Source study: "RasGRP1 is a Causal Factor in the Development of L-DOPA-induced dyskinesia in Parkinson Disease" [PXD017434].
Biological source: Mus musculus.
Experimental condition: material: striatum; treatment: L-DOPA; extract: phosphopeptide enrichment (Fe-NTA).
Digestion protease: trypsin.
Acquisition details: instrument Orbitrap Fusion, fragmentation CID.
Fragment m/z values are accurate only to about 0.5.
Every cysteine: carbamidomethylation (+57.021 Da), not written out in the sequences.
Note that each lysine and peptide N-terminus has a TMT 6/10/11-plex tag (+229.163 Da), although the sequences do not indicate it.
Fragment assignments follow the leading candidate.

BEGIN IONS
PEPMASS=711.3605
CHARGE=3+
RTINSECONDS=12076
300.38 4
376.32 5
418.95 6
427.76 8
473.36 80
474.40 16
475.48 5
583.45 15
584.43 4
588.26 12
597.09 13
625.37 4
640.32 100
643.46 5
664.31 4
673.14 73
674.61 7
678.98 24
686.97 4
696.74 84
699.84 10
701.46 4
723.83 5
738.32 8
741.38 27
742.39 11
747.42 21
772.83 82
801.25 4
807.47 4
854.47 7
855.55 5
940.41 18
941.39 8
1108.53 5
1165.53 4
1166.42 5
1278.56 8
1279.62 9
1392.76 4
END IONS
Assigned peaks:
* 376.32 = y1 +K
* 473.36 = y2 +P
* 640.32 = y3 +S(+79.97)
* 741.38 = y4 +T
* 854.47 = y5 +L
* 427.76 = y5++
* 597.09 = y9++
* 625.37 = b3 +S(+79.97)LD
* 940.41 = b6 +SLD
* 1108.53 = b8 +PA
* 1165.53 = b9 +G
* 583.45 = b9++
* 1278.56 = b10 +L
* 696.74 = b11++ +L
* 643.46 = y4-H3PO4
* 807.47 = b5-H2O
* 588.26 = y9-NH3++ or y9-H2O++
* 678.98 = precursor-H3PO4+++
* 474.40 = y2 13C
* 742.39 = y4 13C
* 941.39 = b6 13C
Interpretation: S(+79.97)LDSLDPAGLLTS(+79.97)PK (prob. 50%); or SLDS(+79.97)LDPAGLLTS(+79.97)PK (prob. 45%)
Protein match: Disks large-associated protein 1 (Dlgap1, Q9D415)
Taxon: Mus musculus
Observed mass: 2131.060 Da